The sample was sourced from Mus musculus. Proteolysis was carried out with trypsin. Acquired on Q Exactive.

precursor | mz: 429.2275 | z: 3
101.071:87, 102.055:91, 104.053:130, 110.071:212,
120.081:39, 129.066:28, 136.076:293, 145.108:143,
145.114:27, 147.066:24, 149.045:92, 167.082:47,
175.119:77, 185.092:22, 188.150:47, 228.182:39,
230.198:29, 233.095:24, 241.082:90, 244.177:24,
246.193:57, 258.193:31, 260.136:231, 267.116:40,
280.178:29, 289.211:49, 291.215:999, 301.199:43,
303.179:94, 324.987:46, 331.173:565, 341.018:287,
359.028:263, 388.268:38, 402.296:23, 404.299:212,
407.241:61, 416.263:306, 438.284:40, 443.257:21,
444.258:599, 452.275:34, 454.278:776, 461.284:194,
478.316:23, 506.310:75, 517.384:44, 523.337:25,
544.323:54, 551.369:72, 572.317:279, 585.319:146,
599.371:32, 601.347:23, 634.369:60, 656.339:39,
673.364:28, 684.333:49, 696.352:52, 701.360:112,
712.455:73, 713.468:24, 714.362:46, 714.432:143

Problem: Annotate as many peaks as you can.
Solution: 291.215: y(1); 454.278: y(2); 585.319: y(3); 714.362: y(4); 260.136: b(1); 331.173: b(2); 444.258: b(3); 572.317: b(4); 701.360: b(5); 696.352: y(4)-H2O; 684.333: b(5)-NH3; 303.179: a(2); 416.263: a(3); 544.323: a(4); 673.364: a(5); 101.071: imm. Q; 102.055: imm. E; 104.053: imm. M; 136.076: imm. Y; 145.108: cleaved tag

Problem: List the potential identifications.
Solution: [iTRAQ4plex]-DALQEMYK[iTRAQ4plex] - 0.99

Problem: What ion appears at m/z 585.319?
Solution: The ion observed at m/z 585.319 is y(3). It represents the last 3 residues (MYK), charge 1+.

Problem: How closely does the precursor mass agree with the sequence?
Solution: Using the theoretical m/z of 429.2282, one obtains an error of -1.6 ppm.